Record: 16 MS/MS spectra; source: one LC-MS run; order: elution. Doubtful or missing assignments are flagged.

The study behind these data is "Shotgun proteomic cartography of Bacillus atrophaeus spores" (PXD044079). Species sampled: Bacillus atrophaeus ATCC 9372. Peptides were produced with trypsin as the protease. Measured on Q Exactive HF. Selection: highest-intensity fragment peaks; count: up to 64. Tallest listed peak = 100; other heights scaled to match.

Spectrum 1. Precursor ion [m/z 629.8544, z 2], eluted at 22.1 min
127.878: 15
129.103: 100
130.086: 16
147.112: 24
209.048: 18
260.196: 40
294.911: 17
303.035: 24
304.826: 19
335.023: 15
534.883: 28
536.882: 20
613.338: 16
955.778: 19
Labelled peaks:
y1 147.112
y2 260.196
y1-H2O 129.103
y1-NH3 130.086
Ranked matches: {"KDGKELDVNIK": "60%"}

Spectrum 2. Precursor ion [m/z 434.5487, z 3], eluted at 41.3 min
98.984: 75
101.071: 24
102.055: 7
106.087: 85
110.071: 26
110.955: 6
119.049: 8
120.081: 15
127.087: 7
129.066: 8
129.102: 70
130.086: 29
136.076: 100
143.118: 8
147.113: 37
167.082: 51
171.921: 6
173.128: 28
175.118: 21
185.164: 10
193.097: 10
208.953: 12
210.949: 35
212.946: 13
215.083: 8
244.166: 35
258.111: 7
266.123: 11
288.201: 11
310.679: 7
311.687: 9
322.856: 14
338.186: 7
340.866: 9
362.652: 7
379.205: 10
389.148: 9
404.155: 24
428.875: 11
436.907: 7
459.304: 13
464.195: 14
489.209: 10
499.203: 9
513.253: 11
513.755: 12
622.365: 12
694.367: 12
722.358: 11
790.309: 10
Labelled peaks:
y1 147.113
y2 244.166
y6 622.365
y6^2 311.687
y1-H2O 129.102
y1-NH3 130.086
y9-NH3^2 513.253
b4-H2O 499.203
b7-H2O 790.309
b8-H2O^2 464.195
a1 101.071
prec-NH3^3 428.875
internal GAH 266.123
internal MQE 389.148
imm E 102.055
imm H 110.071
imm Y 136.076
y9-NH3^2+i 513.755
Ranked matches: {"QMQEYGAHIPK": "90%"}
Molecular formula: C57H88N16O17S
Calculated monoisotopic mass: 1300.6234 Da
Mass error: +0.7 ppm
Share of listed intensity explained: 44%
Bond coverage: 3 of 10

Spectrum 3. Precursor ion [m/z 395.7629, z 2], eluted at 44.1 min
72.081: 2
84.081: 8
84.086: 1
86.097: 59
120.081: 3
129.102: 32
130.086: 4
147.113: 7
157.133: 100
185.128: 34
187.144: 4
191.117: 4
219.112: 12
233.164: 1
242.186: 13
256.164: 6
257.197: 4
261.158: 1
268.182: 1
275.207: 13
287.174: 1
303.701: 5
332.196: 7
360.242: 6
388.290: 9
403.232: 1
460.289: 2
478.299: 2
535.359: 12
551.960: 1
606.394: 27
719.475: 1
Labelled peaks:
y1 147.113
y2 275.207
y3 388.290
y4 535.359
y4^2 268.182
y5 606.394
y5^2 303.701
y6 719.475
y6^2 360.242
b2 185.128
b3 256.164
b4 403.232
y1-H2O 129.102
y1-NH3 130.086
y2-H2O 257.197
a2 157.133
internal AF-CO 191.117
internal AF 219.112
internal FL-CO 233.164
internal LK 242.186
internal FL 261.158
internal LAF 332.196
internal AFLK 460.289
imm K-NH3 84.081
imm L/I 86.097
imm F 120.081
Ranked matches: {"ALAFLKK": "99%"}
Molecular formula: C39H67N9O8
Calculated monoisotopic mass: 789.5113 Da
Mass error: -0.0 ppm
Share of listed intensity explained: 97%
Bond coverage: 6 of 6

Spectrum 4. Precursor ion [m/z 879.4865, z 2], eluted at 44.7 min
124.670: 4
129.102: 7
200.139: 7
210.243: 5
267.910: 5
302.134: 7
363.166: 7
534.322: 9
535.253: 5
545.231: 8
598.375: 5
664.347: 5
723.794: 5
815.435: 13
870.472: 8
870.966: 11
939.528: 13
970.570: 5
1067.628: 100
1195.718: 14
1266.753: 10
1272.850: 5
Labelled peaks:
y8 970.570
y9 1067.628
y9^2 534.322
y10 1195.718
y10^2 598.375
y11 1266.753
b3 363.166
y1-H2O 129.102
b5-H2O 545.231
prec-H2O^2 870.472
prec-NH3^2 870.966
internal AK 200.139
internal TEA 302.134
Ranked matches: {"FNTEAKPLNNVNIRK": "90%"}
Molecular formula: C77H128N24O23
Calculated monoisotopic mass: 1756.9584 Da
Mass error: +0.0 ppm
Share of listed intensity explained: 77%
Bond coverage: 5 of 14

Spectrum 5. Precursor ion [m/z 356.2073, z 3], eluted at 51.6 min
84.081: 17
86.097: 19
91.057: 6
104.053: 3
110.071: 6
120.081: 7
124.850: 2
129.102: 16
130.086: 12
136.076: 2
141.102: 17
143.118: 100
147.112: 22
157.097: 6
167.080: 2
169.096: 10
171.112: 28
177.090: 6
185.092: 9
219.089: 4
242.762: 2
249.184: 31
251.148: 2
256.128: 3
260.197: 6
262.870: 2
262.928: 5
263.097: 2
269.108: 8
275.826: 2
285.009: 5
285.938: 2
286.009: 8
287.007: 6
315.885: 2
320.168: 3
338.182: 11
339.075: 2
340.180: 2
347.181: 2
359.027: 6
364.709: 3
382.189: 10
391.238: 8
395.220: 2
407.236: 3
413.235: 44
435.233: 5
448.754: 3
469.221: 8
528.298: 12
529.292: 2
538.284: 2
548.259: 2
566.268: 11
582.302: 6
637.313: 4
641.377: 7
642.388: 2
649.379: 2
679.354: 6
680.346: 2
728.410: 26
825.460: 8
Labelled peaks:
y1 147.112
y2 260.197
y3 391.238
y4 528.298
y5 641.377
y6 728.410
y6^2 364.709
y7 825.460
y7^2 413.235
y7^3 275.826
y8^2 448.754
b2 171.112
y1-H2O 129.102
y1-NH3 130.086
a2 143.118
internal AP-CO 141.102
internal PS-CO 157.097
internal PS-H2O 167.080
internal AP 169.096
internal PS 185.092
internal IH 251.148
internal APS 256.128
internal HM 269.108
internal SIH-H2O 320.168
internal SIH 338.182
internal IHM 382.189
internal PSIH 435.233
internal SIHM 469.221
internal PSIHMI 679.354
imm K-NH3 84.081
imm L/I 86.097
imm M 104.053
imm H 110.071
Ranked matches: {"AVAPSIHMIK": "99%"}
Molecular formula: C48H83N13O12S
Calculated monoisotopic mass: 1065.6005 Da
Mass error: -0.4 ppm
Share of listed intensity explained: 76%
Bond coverage: 8 of 9

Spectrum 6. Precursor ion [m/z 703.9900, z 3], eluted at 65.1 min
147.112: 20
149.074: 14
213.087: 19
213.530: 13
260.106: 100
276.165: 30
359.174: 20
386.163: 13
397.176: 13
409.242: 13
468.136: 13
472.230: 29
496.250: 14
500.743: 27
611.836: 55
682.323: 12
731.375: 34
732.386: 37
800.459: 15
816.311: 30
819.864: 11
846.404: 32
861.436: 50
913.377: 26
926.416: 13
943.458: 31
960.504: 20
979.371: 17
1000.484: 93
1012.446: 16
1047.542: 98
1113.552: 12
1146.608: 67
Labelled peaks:
y1 147.112
y3 409.242
y7 731.375
y8 846.404
y9 943.458
y9^2 472.230
y10 1000.484
y10^2 500.743
y11 1113.552
b8-H2O 816.311
b9-H2O 979.371
Ranked matches: {"VDGEAC(cam)TTYIGPDGAGHYVK": "90%"}
Molecular formula: C91H136N24O32S
Calculated monoisotopic mass: 2108.9473 Da
Mass error: +0.4 ppm
Share of listed intensity explained: 34%
Bond coverage: 7 of 19

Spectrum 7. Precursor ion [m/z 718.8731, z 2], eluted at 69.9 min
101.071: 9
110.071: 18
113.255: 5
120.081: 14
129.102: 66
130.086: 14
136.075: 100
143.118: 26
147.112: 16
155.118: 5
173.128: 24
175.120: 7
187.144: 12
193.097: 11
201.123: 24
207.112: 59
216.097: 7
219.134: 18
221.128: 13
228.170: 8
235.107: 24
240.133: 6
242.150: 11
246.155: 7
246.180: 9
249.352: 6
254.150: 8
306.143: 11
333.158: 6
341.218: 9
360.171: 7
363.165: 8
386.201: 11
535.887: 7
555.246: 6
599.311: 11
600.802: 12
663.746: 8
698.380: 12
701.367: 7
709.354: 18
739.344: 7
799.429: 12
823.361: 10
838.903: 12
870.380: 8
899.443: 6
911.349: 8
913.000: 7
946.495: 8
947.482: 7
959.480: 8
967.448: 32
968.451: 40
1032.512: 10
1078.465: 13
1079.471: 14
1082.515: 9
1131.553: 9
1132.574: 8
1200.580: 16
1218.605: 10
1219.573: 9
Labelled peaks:
y2 219.134
b2 228.170
b6 599.311
b7 698.380
b8 799.429
b9 946.495
b13 1218.605
y2-H2O 201.123
b13-H2O^2 600.802
imm Q 101.071
imm F 120.081
Ranked matches: {"VKQGEGVTFGGASLS": "90%"}
Molecular formula: C62H101N17O22
Calculated monoisotopic mass: 1435.7307 Da
Mass error: +0.7 ppm
Share of listed intensity explained: 15%
Bond coverage: 6 of 14

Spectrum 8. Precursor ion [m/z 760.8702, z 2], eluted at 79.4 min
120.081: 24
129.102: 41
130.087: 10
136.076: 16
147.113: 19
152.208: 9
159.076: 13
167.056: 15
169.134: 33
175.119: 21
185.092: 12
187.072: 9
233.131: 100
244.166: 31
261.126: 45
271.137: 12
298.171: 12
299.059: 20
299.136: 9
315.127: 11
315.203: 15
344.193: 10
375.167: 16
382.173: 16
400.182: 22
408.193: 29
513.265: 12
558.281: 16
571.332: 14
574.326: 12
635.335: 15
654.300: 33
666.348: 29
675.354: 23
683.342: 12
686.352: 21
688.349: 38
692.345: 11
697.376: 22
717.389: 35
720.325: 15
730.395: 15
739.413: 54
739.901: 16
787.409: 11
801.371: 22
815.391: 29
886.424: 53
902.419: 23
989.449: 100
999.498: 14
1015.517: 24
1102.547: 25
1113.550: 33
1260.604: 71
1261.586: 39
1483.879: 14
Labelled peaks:
y1 147.113
y2 244.166
y3 315.203
y5 558.281
y6 686.352
y7 815.391
y8 886.424
y9 999.498
y10 1113.550
y11 1260.604
b2 261.126
b3 408.193
y1-H2O 129.102
y1-NH3 130.087
y3-NH3 298.171
b6-H2O 688.349
a2 233.131
internal NEA 315.127
imm F 120.081
Ranked matches: {"M(ox)LFNLAEQNEAPK": "90%"}
Molecular formula: C66H105N17O22S
Calculated monoisotopic mass: 1519.7341 Da
Mass error: -5.4 ppm
Share of listed intensity explained: 43%
Bond coverage: 10 of 12
Further peaks fit a co-eluting peptide: TGTGTISTFGYQMR [z=2] - b2 159.076, y1 175.119, y5 654.300, y6 801.371, y7 902.419, y8 989.449

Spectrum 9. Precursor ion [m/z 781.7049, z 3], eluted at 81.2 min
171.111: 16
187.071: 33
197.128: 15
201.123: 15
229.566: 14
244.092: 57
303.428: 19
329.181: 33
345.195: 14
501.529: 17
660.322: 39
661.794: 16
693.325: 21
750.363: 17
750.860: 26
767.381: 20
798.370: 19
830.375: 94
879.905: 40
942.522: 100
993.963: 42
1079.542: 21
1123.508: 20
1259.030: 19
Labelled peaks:
y9 942.522
y14^2 750.363
y15^2 830.375
y16^2 879.905
y18^2 993.963
b2 187.071
b3 244.092
y15-CH4SO^2 798.370
internal GI 171.111
y14^2+i 750.860
Ranked matches: {"GEGIDLVC(cam)EM(ox)SGHPSAIEQGLK": "90%"}
Molecular formula: C97H159N27O36S2
Calculated monoisotopic mass: 2342.0882 Da
Mass error: +2.0 ppm
Share of listed intensity explained: 61%
Bond coverage: 7 of 21

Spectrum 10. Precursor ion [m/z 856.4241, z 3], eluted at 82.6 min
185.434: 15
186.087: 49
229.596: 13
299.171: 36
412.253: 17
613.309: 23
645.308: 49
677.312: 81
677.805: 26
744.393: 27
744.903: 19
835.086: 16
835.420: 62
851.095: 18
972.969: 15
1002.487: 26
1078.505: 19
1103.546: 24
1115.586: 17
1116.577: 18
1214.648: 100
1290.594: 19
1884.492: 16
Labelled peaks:
y11^2 677.312
y18^2 1078.505
b2 186.087
b3 299.171
b4 412.253
b9 1002.487
b10 1115.586
b11 1214.648
y11-CH4SO^2 645.308
prec-CH4SO^3 835.086
Ranked matches: {"GQILFDGRDLVPM(ox)SEKDM(ox)QSIR": "90%"}
Molecular formula: C108H179N31O37S2
Calculated monoisotopic mass: 2566.2520 Da
Mass error: -0.6 ppm
Share of listed intensity explained: 58%
Bond coverage: 6 of 21

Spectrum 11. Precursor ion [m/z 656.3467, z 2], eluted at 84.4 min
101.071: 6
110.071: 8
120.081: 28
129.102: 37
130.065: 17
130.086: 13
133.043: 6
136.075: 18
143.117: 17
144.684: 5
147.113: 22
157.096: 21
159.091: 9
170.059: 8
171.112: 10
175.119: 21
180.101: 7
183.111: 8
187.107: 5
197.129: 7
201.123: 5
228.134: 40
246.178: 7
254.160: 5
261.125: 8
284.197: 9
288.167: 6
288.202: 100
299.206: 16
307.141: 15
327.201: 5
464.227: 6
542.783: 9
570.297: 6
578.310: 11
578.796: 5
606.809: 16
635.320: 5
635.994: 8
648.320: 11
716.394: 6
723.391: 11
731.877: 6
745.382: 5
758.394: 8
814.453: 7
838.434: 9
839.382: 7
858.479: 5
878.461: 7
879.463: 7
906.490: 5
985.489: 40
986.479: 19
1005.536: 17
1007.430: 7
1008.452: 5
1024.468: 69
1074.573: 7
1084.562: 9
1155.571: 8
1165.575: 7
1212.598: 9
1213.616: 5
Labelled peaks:
y1 147.113
y2 307.141
y5 723.391
y6 838.434
y7 985.489
y8 1084.562
y8^2 542.783
y9^2 578.310
y10 1212.598
y10^2 606.809
b2 157.096
b3 228.134
b4 327.201
b8 858.479
b9 1005.536
b10 1165.575
y1-NH3 130.086
a2 129.102
a4 299.206
imm F 120.081
imm C(cam) 133.043
Ranked matches: {"VGAVFDRIFC(cam)K": "99%"}
Molecular formula: C60H94N16O15S
Calculated monoisotopic mass: 1310.6805 Da
Mass error: -1.3 ppm
Share of listed intensity explained: 41%
Bond coverage: 9 of 10

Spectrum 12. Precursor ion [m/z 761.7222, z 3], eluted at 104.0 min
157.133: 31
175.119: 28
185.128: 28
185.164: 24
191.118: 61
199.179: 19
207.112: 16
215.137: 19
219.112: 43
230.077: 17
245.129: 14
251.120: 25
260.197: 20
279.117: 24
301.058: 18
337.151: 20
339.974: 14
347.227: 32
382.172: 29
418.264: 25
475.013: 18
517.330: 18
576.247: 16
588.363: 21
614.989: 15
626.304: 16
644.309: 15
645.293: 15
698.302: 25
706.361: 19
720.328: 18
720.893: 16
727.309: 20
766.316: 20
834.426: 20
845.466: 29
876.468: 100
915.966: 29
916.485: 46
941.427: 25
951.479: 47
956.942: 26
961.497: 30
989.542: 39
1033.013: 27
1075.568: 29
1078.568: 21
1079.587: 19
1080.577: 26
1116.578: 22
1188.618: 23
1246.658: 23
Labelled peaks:
y2 260.197
y3 347.227
y4 418.264
y5 517.330
y6 588.363
y8 845.466
y9 916.485
y11 1116.578
y18^2 915.966
y19^2 951.479
y20^2 1033.013
b2 219.112
b3 382.172
a2 191.118
Ranked matches: {"AFYATADVKEAAEAEQAVASIK": "90%"}
Molecular formula: C101H159N25O35
Calculated monoisotopic mass: 2282.1430 Da
Mass error: +0.8 ppm
Share of listed intensity explained: 34%
Bond coverage: 11 of 21

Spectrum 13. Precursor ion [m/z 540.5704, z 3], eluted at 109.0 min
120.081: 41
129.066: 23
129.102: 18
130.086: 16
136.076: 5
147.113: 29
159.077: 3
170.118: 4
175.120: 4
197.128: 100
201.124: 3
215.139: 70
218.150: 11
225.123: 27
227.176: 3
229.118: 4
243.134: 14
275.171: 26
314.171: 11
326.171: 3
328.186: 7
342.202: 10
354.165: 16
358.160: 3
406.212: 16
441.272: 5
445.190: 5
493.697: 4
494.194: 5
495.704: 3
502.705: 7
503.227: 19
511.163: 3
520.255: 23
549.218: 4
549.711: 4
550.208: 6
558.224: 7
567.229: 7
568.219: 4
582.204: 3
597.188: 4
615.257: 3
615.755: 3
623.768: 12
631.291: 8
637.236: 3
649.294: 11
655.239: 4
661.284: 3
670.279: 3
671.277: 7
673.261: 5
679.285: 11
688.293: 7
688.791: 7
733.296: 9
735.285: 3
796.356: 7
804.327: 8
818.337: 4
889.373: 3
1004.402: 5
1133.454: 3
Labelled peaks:
y1 147.113
y2 275.171
y3 406.212
y1-H2O 129.102
y1-NH3 130.086
y8-NH3^2 503.227
imm F 120.081
imm Y 136.076
Ranked matches: {"(ac)-MYFNEEQVMMQK": "85%"}
Molecular formula: C70H106N16O22S3
Calculated monoisotopic mass: 1618.6830 Da
Mass error: +3.9 ppm
Share of listed intensity explained: 24%
Bond coverage: 3 of 11

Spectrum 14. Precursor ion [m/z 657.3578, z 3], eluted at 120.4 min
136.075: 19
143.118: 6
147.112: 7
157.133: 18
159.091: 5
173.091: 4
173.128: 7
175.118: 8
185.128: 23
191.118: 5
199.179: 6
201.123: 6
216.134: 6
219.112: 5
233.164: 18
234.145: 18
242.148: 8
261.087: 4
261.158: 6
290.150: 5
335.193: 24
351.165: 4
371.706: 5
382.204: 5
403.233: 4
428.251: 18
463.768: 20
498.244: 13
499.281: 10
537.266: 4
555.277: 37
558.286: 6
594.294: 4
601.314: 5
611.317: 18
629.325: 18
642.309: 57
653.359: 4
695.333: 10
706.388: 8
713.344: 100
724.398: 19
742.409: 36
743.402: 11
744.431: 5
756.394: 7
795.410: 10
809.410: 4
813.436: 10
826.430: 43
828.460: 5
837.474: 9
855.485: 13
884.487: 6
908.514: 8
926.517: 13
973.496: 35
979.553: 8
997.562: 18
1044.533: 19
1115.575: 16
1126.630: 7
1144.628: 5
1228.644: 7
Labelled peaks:
y1 147.112
y2 234.145
y3 335.193
y5 555.277
y6 642.309
y7 713.344
y8 826.430
y9 973.496
y10 1044.533
y11 1115.575
y12 1228.644
b2 185.128
b3 242.148
b7 558.286
b8 629.325
b9 742.409
b10 855.485
b11 926.517
b12 997.562
b13 1144.628
y2-H2O 216.134
y5-H2O 537.266
y7-H2O 695.333
y8-NH3 809.410
b8-H2O 611.317
b9-H2O 724.398
b10-H2O 837.474
b11-H2O 908.514
b12-H2O 979.553
b13-H2O 1126.630
a2 157.133
internal AF-CO 191.118
internal AF 219.112
internal FI-CO 233.164
internal FI 261.158
internal AAF 290.150
internal IAAF 403.233
imm Y 136.075
Ranked matches: {"LAGTSAGAIIAAFIASGYTSK": "99%"}
Molecular formula: C89H144N22O28
Calculated monoisotopic mass: 1969.0520 Da
Mass error: -0.2 ppm
Share of listed intensity explained: 77%
Bond coverage: 15 of 20

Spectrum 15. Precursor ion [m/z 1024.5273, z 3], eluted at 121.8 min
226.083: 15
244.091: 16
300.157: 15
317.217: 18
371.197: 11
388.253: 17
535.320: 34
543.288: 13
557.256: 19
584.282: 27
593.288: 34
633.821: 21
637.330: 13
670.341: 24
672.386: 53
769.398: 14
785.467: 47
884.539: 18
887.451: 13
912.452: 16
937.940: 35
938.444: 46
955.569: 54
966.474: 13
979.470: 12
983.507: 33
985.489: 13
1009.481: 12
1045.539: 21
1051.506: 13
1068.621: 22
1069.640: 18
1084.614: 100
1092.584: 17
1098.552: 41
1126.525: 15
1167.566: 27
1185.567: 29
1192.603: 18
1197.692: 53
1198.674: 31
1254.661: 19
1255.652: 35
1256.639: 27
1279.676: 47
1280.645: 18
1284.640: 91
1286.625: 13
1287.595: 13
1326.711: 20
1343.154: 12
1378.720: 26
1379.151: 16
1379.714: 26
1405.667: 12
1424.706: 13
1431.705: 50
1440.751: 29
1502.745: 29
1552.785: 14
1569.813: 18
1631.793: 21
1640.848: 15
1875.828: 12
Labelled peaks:
y3 317.217
y4 388.253
y5 535.320
y6 672.386
y7 785.467
y8 884.539
y9 955.569
y10 1084.614
y11 1197.692
y14 1569.813
y15 1640.848
b3 300.157
b9 983.507
b10 1098.552
b11 1185.567
b11^2 593.288
b12 1284.640
b13 1431.705
b14 1502.745
b15 1631.793
b17^2 937.940
y14-NH3 1552.785
b9-NH3 966.474
b11-H2O 1167.566
b11-H2O^2 584.282
b12-H2O^2 633.821
b18-H2O^2 985.489
a12 1256.639
internal EN-H2O 226.083
internal EN 244.091
b17^2+i 938.444
Ranked matches: {"ADLLDREAVDSVFAENEIEAVIHFAGLK": "99%"}
Molecular formula: C137H215N35O45
Calculated monoisotopic mass: 3070.5611 Da
Mass error: -0.3 ppm
Share of listed intensity explained: 63%
Bond coverage: 17 of 27

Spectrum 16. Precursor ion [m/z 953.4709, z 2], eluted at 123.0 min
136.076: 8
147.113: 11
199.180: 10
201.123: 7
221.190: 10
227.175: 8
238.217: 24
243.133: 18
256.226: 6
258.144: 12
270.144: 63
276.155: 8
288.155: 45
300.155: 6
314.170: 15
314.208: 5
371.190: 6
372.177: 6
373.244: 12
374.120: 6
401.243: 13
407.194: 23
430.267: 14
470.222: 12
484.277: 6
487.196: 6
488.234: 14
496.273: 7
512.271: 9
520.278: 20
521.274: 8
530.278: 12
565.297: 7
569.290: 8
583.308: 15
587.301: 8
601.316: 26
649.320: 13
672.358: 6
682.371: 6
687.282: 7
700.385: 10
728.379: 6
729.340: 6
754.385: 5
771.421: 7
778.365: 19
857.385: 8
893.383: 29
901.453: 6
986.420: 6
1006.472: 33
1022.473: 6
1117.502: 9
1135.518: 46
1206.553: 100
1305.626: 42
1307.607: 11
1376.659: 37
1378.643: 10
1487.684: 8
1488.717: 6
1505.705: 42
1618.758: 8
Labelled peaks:
y1 147.113
y2 276.155
y3 407.194
y4 520.278
y5 649.320
y6 778.365
y7 893.383
y8 1006.472
y9 1135.518
y10 1206.553
y11 1305.626
y12 1376.659
y13 1505.705
b3 288.155
b4 401.243
b5 530.278
b6 601.316
b7 700.385
b8 771.421
y2-H2O 258.144
y9-H2O 1117.502
y13-H2O 1487.684
b3-H2O 270.144
b5-H2O 512.271
b6-H2O 583.308
b7-H2O 682.371
a4 373.244
internal LI-CO 199.180
internal SL 201.123
internal LI 227.175
internal IE 243.133
internal EAV 300.155
internal IEA 314.170
internal SLI 314.208
internal EAVA 371.190
internal EEL 372.177
internal DEE 374.120
Ranked matches: {"SSLIEAVAELDEELMEK": "99%"}
Molecular formula: C81H136N18O32S
Calculated monoisotopic mass: 1904.9289 Da
Mass error: -0.9 ppm
Share of listed intensity explained: 77%
Bond coverage: 14 of 16